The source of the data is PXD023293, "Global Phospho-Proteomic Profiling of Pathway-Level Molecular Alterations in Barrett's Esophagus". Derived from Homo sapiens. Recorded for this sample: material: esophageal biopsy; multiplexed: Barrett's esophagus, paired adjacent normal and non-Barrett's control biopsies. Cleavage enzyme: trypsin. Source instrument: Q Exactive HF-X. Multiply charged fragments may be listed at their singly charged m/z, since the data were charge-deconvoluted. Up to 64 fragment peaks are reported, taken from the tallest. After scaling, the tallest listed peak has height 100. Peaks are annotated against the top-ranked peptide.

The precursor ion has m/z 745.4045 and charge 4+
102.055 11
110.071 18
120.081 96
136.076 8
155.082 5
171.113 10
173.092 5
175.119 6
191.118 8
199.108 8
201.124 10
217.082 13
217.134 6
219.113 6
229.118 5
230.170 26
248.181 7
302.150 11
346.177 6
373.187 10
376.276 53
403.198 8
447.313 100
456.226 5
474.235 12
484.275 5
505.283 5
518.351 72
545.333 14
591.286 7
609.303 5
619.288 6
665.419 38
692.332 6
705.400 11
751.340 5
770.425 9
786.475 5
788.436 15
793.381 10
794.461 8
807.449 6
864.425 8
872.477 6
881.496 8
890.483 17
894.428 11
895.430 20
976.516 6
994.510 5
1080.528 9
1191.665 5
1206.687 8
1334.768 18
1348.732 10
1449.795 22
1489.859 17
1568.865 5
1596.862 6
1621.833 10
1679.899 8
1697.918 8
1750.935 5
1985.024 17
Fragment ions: 376.276 is y1 | 447.313 is y2 | 518.351 is y3 | 665.419 is y4 | 794.461 is y5 | 881.496 is y6 | 199.108 is b2 | 346.177 is b3 | 403.198 is b4 | 474.235 is b5 | 751.340 is b8 | 864.425 is b9 | 1334.768 is b11 | 1449.795 is b12 | 1596.862 is b13 | 1697.918 is b14 | 1985.024 is b17 | 456.226 is b5-H2O | 619.288 is b6-H2O | 1679.899 is b14-H2O | 1750.935 is b15-H2O | 171.113 is a2 | 1568.865 is a13 | 155.082 is internal-TA-H2O | 173.092 is internal-TA | 191.118 is internal-FA-CO | 201.124 is internal-LS | 217.082 is internal-TD | 219.113 is internal-FA | 229.118 is internal-DL | 302.150 is internal-PFG | 373.187 is internal-PFGA | 102.055 is immonium E | 120.081 is immonium F | 136.076 is immonium Y | 230.170 is tag ion
First choice: TPFGAYGGLLK(tmt)DFTATDLSEFAAK(tmt) - 0.99
Chemical formula: C133[13C]8H214N28[15N]2O40 | Precursor mass error: +1.6 ppm | Explained intensity: 72% | Cleavages seen: 17 of 23 | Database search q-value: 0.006 | Protein's organism: Homo sapiens | Measured neutral mass: 2977.589 Da | Stretches of unproven order: T1-P2, Y6-G8, L10-K11, A15-D17